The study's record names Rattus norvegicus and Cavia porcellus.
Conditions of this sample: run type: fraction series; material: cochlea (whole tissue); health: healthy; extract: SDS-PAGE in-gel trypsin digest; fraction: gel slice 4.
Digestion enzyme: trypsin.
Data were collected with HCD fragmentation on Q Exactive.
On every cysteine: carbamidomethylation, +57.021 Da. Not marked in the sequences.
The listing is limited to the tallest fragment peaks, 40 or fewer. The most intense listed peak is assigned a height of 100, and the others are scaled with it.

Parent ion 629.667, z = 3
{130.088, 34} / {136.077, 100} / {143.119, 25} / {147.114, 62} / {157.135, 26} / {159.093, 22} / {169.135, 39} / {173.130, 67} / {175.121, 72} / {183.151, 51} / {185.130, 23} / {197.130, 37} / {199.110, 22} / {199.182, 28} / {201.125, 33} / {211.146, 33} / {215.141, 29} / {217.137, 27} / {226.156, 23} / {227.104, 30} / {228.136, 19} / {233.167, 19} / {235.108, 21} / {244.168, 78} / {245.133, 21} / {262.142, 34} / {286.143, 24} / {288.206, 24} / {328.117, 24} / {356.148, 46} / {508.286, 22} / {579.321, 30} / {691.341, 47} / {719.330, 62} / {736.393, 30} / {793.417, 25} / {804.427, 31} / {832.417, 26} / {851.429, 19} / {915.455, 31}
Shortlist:
1. PIPEELGMVQDVAFVDK | high, 90%
Modifications: none
Monoisotopic mass: 1885.9496 Da
Explained intensity: 28%
Backbone bonds with an ion: 7 of 16
Order taken from the database: P1-I2, P3-G7, M8-Q10, D11-V12, F14-V15
Annotation:
{130.088, 34} [y1-NH3] / {136.077, 100} [?] / {143.119, 25} [?] / {147.114, 62} [y1] / {157.135, 26} [?] / {159.093, 22} [?] / {169.135, 39} [?] / {173.130, 67} [?] / {175.121, 72} [?] / {183.151, 51} [a2] / {185.130, 23} [?] / {197.130, 37} [?] / {199.110, 22} [?] / {199.182, 28} [?] / {201.125, 33} [?] / {211.146, 33} [b2] / {215.141, 29} [?] / {217.137, 27} [?] / {226.156, 23} [?] / {227.104, 30} [?] / {228.136, 19} [?] / {233.167, 19} [?] / {235.108, 21} [?] / {244.168, 78} [?] / {245.133, 21} [?] / {262.142, 34} [y2] / {286.143, 24} [int(DVA)] / {288.206, 24} [?] / {328.117, 24} [?] / {356.148, 46} [int(PEE)] / {508.286, 22} [y4] / {579.321, 30} [y5] / {691.341, 47} [?] / {719.330, 62} [?] / {736.393, 30} [b7] / {793.417, 25} [y7] / {804.427, 31} [?] / {832.417, 26} [?] / {851.429, 19} [?] / {915.455, 31} [?]